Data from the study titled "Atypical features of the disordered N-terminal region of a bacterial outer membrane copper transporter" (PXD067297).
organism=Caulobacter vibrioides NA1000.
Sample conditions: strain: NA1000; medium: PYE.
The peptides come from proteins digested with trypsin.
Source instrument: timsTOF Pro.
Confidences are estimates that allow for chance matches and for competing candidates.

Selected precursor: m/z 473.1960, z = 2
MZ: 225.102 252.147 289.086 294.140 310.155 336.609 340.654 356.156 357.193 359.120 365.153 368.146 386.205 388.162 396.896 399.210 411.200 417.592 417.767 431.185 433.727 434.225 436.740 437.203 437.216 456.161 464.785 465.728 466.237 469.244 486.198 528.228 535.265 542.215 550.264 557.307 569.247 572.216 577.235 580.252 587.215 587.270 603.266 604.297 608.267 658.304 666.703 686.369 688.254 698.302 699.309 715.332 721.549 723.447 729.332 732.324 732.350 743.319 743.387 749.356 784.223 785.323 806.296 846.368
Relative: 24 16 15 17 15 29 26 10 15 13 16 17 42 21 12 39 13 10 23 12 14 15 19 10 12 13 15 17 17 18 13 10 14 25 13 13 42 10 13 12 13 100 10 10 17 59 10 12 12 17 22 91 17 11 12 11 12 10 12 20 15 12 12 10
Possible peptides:
1. DDGAGMSHR (95%)
Modifications: none
Elemental formula: C35H56N14O15S
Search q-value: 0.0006
Fragment matches: 399.210: y3; 587.270: y5; 294.140: y5 2+; 658.304: y6; 715.332: y7; 359.120: b4; 698.302: y7-NH3